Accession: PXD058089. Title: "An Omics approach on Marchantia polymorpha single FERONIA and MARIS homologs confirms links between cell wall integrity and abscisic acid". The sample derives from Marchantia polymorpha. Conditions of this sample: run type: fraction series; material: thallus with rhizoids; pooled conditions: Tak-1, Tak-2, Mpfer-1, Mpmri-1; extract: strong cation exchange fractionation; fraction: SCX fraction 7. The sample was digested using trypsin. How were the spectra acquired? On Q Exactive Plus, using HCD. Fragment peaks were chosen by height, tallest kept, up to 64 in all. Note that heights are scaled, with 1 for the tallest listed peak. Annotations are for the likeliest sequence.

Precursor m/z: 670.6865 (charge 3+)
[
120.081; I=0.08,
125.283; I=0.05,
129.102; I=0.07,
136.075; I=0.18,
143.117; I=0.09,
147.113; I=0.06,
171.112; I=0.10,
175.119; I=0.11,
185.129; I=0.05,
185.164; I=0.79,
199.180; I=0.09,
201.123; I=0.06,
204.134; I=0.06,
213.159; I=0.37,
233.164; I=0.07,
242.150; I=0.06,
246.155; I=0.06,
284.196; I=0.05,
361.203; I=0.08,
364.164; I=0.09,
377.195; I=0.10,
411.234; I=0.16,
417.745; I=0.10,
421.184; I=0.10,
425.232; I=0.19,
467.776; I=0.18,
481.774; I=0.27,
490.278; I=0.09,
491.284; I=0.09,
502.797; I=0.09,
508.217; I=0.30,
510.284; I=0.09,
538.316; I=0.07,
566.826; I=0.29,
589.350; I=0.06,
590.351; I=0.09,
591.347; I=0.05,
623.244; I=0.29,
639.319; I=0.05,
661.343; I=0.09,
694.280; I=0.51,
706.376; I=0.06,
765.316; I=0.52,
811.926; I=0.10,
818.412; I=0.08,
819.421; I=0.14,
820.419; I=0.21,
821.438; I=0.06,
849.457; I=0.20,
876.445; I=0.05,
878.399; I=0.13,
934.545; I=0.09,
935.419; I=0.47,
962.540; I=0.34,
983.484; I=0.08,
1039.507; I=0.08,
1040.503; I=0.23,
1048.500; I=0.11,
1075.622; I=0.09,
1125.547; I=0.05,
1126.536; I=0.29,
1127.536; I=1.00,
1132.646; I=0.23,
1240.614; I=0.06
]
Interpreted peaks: y1 +K (147.113) | y2 +G (204.134) | y3 +C[Carbamidomethyl] (364.164) | y4 +G (421.184) | y5 +S (508.217) | y6 +D (623.244) | y7 +A (694.280) | y8 +A (765.316) | y9 +L (878.399) | y10 +G (935.419) | y11 +I (1048.500) | b6 (639.319) | b8 +PI (849.457) | b8(2+) (425.232) | b9 +I (962.540) | b9(2+) (481.774) | b10 +I (1075.622) | b10(2+) (538.316) | b11 +G (1132.646) | b11(2+) (566.826) | y1-18 (129.102) | a9 (934.545) | internal IG-28 (143.117) | internal IG (171.112) | internal LA (185.129) | internal GLA (242.150) | internal IIG (284.196)
Peptide matches:
1) AGPEQRPIIIGLAADSGC[Carbamidomethyl]GK (99%)
PTMs: carbamidomethylation on C18
Elemental formula: C85H144N26O28S
Matched intensity: 46%
Organism: Marchantia polymorpha
Further peaks fit a co-eluting peptide: VLSGYNDVIMAR, charge 2, m/z 669.35; its peaks: y1 (175.119) | b2 (213.159) | y2 (246.155) | y3 (377.195) | y4 (490.278) | y5 (589.350) | y7 (818.412)